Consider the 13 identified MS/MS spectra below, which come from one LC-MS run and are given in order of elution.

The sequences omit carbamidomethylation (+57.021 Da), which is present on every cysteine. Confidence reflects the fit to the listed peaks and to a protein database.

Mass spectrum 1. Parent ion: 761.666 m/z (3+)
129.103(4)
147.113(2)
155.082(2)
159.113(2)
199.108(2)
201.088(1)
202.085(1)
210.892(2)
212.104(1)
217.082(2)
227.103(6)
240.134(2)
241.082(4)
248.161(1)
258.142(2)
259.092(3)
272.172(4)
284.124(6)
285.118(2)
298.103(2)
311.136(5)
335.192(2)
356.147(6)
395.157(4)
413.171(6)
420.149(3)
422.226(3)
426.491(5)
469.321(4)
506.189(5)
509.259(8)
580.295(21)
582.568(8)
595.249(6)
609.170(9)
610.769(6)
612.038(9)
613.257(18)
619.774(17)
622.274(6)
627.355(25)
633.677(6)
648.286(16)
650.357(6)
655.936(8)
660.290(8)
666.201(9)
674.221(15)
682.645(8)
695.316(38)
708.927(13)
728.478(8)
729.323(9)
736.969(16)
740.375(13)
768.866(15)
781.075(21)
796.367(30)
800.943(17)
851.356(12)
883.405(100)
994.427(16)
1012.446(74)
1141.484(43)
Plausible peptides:
  EAQTNSVEEGPEESTDASSSTK, firm, 99%
Modified residues: none
Cleavages seen: 14 of 21
Neutral mass: 2281.976 Da
Fragment assignments: 129.103 y1-H2O, 147.113 y1, 155.082 int GP, 199.108 int PE-CO, 201.088 b2, 202.085 int NS, 217.082 int ES, 227.103 int PE, 241.082 int EE-H2O, 248.161 y2, 259.092 int EE, 284.124 int EGP, 311.136 b3-H2O, 335.192 y3, 356.147 int PEE, 413.171 b4-NH3, 422.226 y4, 509.259 y5, 580.295 y6, 610.769 y12-H2O^2, 613.257 b6-H2O, 619.774 y12^2, 648.286 y13^2, 695.316 y7, 796.367 y8, 883.405 y9, 994.427 y10-H2O, 1012.446 y10, 1141.484 y11

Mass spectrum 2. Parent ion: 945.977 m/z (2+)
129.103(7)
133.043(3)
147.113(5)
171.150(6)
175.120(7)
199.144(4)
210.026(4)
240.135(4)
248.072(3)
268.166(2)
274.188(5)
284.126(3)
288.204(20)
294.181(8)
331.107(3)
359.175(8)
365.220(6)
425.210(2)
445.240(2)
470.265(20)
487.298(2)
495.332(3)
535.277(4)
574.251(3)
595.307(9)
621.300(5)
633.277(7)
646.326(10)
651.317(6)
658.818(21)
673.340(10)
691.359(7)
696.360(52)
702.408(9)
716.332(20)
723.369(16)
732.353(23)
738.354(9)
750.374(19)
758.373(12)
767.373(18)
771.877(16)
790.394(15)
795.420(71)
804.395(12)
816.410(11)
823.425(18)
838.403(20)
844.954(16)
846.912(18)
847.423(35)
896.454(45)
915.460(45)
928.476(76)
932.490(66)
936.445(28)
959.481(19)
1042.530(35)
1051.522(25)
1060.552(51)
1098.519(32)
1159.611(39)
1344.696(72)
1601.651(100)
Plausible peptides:
  VVCSTGQVQHVTTEAFK, firm, 99%
Modified residues: only the fixed ones
Cleavages seen: 14 of 16
Neutral mass: 1889.939 Da
Fragment assignments: 129.103 y1-H2O, 133.043 immonium C(cam), 147.113 y1, 171.150 a2, 199.144 b2, 248.072 int CS, 294.181 y2, 359.175 b3, 365.220 y3, 595.307 y5, 696.360 y6, 723.369 y13^2, 758.373 y14-NH3^2, 790.394 b15-H2O^2, 795.420 y7, 838.403 y15-NH3^2, 846.912 y15^2, 896.454 y16^2, 915.460 y8-NH3, 932.490 y8, 959.481 b9, 1042.530 y9-H2O, 1060.552 y9, 1159.611 y10, 1344.696 y12

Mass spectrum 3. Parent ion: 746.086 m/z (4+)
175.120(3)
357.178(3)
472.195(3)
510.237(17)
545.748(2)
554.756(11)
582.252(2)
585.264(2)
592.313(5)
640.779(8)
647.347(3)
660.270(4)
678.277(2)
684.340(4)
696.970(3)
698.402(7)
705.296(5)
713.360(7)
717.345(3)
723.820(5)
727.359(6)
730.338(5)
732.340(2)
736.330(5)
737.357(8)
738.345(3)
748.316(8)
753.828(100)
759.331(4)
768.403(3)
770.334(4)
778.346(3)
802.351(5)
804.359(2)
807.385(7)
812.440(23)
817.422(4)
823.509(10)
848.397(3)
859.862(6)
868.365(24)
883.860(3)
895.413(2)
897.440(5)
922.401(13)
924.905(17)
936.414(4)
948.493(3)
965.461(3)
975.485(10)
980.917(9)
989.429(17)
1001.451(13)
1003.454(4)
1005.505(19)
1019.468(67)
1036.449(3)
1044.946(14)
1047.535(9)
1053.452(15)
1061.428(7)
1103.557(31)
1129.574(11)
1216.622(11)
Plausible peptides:
  ESSVSMGVVQEINDPEGDSHWHDRDR, good, 90%
Modified residues: none
Cleavages seen: 10 of 25
Neutral mass: 2980.315 Da
Fragment assignments: 175.120 y1, 357.178 int VQE, 545.748 y8-H2O^2, 554.756 y8^2, 640.779 y10^2, 660.270 b7-H2O, 678.277 b7, 705.296 y11^2, 753.828 y12^2, 759.331 b8-H2O, 868.365 y14^2, 924.905 y15^2, 936.414 b25^3, 980.917 y16-NH3^2, 989.429 y16^2, 1003.454 y7-H2O, 1044.946 y17-NH3^2, 1053.452 y17^2

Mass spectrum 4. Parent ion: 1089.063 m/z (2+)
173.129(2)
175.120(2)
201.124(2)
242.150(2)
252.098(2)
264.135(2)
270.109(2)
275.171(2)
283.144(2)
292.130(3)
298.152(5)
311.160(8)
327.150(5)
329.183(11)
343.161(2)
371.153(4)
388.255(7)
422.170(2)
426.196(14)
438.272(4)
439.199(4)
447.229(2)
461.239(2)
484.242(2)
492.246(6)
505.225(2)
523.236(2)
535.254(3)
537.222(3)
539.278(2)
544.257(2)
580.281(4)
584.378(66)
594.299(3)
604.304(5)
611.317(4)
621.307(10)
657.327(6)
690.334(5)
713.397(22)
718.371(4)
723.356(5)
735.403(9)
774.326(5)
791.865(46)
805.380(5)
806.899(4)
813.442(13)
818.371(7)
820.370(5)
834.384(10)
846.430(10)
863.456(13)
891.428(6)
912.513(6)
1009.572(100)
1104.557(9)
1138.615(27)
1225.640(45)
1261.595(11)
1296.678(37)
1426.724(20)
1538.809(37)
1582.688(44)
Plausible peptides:
  TVQYFLEASEPVNDPVLQK, firm, 99%
Modified residues: none
Cleavages seen: 13 of 18
Neutral mass: 2176.111 Da
Fragment assignments: 173.129 a2, 201.124 b2, 242.150 int LQ, 264.135 int QY-CO, 275.171 y2, 292.130 int QY, 329.183 b3, 388.255 y3, 426.196 int PVND, 438.272 int PVLQ, 439.199 int QYF, 461.239 int FLEA, 492.246 b4, 584.378 y5, 621.307 b5-H2O, 813.442 y7, 912.513 y8, 1009.572 y9, 1138.615 y10, 1225.640 y11, 1296.678 y12, 1538.809 y14

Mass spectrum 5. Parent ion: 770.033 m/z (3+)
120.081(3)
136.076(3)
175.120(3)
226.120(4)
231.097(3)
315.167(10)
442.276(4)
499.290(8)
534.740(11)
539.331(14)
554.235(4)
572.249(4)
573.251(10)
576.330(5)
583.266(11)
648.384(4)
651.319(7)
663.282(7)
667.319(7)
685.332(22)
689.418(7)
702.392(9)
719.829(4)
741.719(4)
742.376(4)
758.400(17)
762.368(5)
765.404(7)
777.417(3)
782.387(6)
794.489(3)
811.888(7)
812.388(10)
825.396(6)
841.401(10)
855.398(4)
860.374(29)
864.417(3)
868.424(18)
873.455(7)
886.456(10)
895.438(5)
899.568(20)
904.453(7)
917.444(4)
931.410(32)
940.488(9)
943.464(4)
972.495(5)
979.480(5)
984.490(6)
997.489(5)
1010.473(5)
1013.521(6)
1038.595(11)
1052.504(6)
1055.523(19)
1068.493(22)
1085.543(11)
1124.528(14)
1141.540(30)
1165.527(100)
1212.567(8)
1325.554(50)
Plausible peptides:
  TEENVIALICPHAGYAYCAR, firm, 99%
Modified residues: only the fixed ones
Cleavages seen: 10 of 19
Neutral mass: 2307.077 Da
Fragment assignments: 136.076 immonium Y, 175.120 y1, 231.097 b2, 534.740 y9^2, 573.251 b5, 583.266 y10^2, 663.282 y11^2, 719.829 y12^2, 811.888 y14^2, 812.388 y14^2+i, 860.374 y7, 868.424 y15^2, 931.410 y8, 1165.527 y10, 1325.554 y11

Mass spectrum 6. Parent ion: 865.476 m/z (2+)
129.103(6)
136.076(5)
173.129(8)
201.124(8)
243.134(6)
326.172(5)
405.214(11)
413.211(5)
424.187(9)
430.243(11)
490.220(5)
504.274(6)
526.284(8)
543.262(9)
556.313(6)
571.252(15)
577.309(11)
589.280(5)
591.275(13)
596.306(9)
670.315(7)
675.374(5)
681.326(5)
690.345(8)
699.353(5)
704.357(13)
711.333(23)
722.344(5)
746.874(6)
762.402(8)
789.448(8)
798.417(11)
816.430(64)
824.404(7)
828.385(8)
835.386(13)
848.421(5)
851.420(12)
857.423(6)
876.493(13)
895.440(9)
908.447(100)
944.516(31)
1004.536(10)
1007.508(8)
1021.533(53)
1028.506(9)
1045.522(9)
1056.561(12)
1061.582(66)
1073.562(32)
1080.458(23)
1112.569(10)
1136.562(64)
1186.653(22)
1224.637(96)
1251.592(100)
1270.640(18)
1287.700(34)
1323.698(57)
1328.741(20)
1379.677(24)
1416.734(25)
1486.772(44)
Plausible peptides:
  SIIETIEKPYYFVK, firm, 99%
Modified residues: none
Cleavages seen: 8 of 13
Neutral mass: 1728.937 Da
Fragment assignments: 129.103 y1-H2O, 136.076 immonium Y, 173.129 a2, 201.124 b2, 424.187 int PYY, 526.284 b5-H2O, 556.313 y4, 571.252 int PYYF, 816.430 y6, 944.516 y7, 1073.562 y8, 1186.653 y9, 1287.700 y10, 1416.734 y11

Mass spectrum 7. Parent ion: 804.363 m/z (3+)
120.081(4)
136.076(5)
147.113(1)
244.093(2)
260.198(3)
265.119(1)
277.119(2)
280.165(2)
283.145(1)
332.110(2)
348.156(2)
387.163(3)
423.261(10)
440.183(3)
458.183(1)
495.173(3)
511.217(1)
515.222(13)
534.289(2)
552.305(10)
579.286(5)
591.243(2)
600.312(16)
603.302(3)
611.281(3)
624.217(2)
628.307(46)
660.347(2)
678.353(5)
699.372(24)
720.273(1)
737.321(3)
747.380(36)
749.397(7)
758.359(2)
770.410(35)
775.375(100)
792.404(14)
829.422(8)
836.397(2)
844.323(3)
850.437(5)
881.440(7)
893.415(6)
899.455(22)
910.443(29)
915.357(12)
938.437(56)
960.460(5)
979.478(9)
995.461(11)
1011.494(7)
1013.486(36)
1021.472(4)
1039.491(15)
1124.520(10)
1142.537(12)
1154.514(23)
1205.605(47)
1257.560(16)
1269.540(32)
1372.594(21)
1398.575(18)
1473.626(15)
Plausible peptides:
  DRDQLFYTDDENEAFEYLK, firm, 98%
Modified residues: none
Cleavages seen: 16 of 18
Neutral mass: 2410.067 Da
Fragment assignments: 120.081 immonium F, 136.076 immonium Y, 147.113 y1, 244.093 int DQ, 260.198 y2, 265.119 int YT, 277.119 int FE, 332.110 int TDD, 348.156 int EAF, 387.163 b3, 423.261 y3, 440.183 int FEY, 495.173 int YTDD, 511.217 int AFEY, 515.222 b4, 534.289 y4-H2O, 552.305 y4, 600.312 a5, 611.281 b5-NH3, 628.307 b5, 699.372 y5, 737.321 y12^2, 747.380 a6, 770.410 y6, 775.375 b6, 881.440 y7-H2O, 899.455 y7, 910.443 a7, 938.437 b7, 1011.494 a8, 1013.486 y8, 1021.472 b8-H2O, 1039.491 b8, 1124.520 y9-H2O, 1142.537 y9, 1154.514 b9, 1257.560 y10, 1269.540 b10, 1372.594 y11, 1398.575 b11

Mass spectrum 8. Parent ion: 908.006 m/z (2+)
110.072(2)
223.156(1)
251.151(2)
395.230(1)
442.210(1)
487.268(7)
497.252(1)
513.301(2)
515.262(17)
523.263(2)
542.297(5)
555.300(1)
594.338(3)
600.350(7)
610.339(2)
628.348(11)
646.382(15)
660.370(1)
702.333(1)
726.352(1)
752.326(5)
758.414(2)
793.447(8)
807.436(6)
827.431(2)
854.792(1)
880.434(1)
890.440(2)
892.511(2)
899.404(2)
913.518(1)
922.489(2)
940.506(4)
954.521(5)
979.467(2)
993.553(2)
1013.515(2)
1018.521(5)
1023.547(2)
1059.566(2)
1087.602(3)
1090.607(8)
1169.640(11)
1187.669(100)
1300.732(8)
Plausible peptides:
  TYLHLPPTVFPSTLTK, good, 90%
Modified residues: none
Cleavages seen: 7 of 15
Neutral mass: 1813.997 Da
Fragment assignments: 110.072 immonium H, 223.156 int LH-CO, 251.151 int LH, 395.230 int PPTV, 487.268 a4, 497.252 b4-H2O, 515.262 b4, 542.297 int PPTVF, 594.338 y11^2, 600.350 a5, 610.339 b5-H2O, 628.348 b5, 646.382 y6, 793.447 y7, 892.511 y8, 993.553 y9, 1090.607 y10, 1169.640 b10, 1187.669 y11, 1300.732 y12

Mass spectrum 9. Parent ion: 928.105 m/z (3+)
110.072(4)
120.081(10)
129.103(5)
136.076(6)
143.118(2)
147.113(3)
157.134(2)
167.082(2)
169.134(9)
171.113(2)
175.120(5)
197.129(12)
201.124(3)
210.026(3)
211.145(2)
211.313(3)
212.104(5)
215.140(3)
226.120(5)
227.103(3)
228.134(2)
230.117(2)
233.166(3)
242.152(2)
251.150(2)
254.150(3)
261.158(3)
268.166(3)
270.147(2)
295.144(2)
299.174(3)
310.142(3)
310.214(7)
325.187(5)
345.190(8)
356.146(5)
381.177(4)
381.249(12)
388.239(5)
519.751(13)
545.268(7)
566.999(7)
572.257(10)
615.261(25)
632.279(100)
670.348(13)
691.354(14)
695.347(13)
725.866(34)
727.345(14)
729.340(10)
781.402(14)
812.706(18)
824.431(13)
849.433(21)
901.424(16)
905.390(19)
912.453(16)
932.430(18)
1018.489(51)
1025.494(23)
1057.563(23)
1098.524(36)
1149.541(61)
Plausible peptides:
  M[Oxidation]SIHSCIDSVADLALDFSDVSDGRR, good, 90%
Modified residues: oxidation on M1
Cleavages seen: 7 of 24
Neutral mass: 2781.293 Da
Fragment assignments: 110.072 immonium H, 120.081 immonium F, 175.120 y1, 345.190 y6^2, 388.239 y3, 519.751 y9^2, 572.257 b5, 725.866 y13^2, 1149.541 y21^2

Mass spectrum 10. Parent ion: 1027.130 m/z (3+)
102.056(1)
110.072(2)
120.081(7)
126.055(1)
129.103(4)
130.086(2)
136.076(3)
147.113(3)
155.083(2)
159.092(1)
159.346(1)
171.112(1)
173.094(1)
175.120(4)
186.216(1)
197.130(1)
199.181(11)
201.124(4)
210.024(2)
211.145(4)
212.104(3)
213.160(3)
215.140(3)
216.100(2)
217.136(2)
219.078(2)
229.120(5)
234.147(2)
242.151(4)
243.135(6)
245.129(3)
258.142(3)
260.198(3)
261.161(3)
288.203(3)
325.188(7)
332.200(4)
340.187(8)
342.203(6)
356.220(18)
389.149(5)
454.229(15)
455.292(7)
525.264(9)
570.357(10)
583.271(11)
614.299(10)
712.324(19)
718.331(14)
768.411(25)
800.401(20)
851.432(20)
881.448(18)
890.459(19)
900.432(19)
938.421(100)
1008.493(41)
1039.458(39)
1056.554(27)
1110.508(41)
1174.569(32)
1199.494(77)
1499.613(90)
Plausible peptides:
  LLEVLDCFAGDIAYHYCTPEEEGYSK, good, 90%
Modified residues: only the fixed ones
Cleavages seen: 11 of 25
Neutral mass: 3078.368 Da
Fragment assignments: 102.056 immonium E, 110.072 immonium H, 120.081 immonium F, 129.103 y1-H2O, 130.086 y1-NH3, 136.076 immonium Y, 147.113 y1, 199.181 a2, 201.124 int EV-CO, 213.160 int VL, 215.140 int LE-CO, 229.120 int EV, 234.147 y2, 243.135 int LE, 342.203 int LEV, 356.220 b3, 389.149 int LDC, 454.229 y4, 455.292 b4, 583.271 y5, 712.324 y6, 938.421 y8, 1039.458 y9, 1199.494 y10, 1499.613 y12

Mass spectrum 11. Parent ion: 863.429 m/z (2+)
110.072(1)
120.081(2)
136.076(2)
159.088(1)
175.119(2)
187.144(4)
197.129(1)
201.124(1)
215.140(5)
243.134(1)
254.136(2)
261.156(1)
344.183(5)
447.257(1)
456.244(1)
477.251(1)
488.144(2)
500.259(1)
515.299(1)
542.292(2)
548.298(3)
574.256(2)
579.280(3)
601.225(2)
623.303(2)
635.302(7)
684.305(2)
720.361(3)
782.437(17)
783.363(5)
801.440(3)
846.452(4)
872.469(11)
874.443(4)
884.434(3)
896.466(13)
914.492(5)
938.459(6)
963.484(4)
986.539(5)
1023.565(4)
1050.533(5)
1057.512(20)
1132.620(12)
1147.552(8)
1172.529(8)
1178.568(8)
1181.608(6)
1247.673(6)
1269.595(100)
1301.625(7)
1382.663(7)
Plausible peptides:
  TLELPDCDIFFSLR, good, 90%
Modified residues: only the fixed ones
Cleavages seen: 6 of 13
Neutral mass: 1724.843 Da
Fragment assignments: 120.081 immonium F, 175.119 y1, 187.144 a2, 197.129 b2-H2O, 201.124 int SL, 215.140 b2, 243.134 int LE, 344.183 b3, 488.144 int PDCD, 635.302 y10^2, 1057.512 y8, 1172.529 y9, 1269.595 y10, 1382.663 y11

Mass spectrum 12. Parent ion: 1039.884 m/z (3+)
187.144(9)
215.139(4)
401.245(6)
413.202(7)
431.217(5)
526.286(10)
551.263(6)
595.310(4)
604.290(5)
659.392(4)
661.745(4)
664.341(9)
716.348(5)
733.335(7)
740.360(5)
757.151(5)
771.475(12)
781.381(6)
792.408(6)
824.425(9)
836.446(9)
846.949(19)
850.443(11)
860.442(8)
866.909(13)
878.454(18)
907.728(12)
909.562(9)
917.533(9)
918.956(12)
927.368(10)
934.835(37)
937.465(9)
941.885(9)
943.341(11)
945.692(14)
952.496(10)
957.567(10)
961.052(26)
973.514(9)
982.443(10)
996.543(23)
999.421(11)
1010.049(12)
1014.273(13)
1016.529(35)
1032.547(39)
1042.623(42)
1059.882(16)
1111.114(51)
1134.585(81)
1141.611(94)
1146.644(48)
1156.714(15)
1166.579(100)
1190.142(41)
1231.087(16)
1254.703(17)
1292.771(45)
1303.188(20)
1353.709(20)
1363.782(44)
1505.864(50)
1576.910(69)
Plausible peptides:
  VTDPTGPASASAAASSAVAAAAHLTAVIQQAALK, good, 90%
Modified residues: none
Cleavages seen: 13 of 33
Neutral mass: 3116.630 Da
Fragment assignments: 413.202 b4, 771.475 y7, 917.533 y19^2, 934.835 y31^3, 961.052 y20^2, 1042.623 y10, 1111.114 y24^2, 1146.644 y25^2, 1190.142 y26^2, 1292.771 y12, 1363.782 y13, 1505.864 y15, 1576.910 y16

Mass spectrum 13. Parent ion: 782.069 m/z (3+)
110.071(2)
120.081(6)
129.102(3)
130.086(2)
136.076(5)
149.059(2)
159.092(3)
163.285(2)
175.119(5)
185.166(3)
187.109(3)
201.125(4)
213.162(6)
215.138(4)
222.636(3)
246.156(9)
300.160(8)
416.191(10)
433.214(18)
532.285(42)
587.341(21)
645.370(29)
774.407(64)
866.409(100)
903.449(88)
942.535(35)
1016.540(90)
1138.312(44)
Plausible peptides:
  YGFQEQLLYSVLEELVNSGR, good, 90%
Modified residues: none
Cleavages seen: 8 of 19
Neutral mass: 2343.185 Da
Fragment assignments: 120.081 immonium F, 136.076 immonium Y, 175.119 y1, 185.166 int VL-CO, 187.109 int SV, 213.162 int VL, 416.191 y4-NH3, 433.214 y4, 532.285 y5, 645.370 y6, 774.407 y7, 866.409 b7, 903.449 y8, 1016.540 y9

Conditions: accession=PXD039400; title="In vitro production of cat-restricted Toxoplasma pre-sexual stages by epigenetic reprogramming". Species listed for the study: Homo sapiens and Toxoplasma gondii RH. Recorded for this sample: strain: RH AP2XII-1 mAID / AP2XI-2 mAID; material: infected human foreskin fibroblast cells; genotype: AP2XII-1 and AP2XI-2 conditional double knockdown (auxin-inducible degron); treatment: indole-3-acetic acid (AP2 depletion); time: 48 h; medium: DMEM with 10% fetal bovine serum. The digest was prepared with trypsin. Analysis was carried out on Q Exactive HF.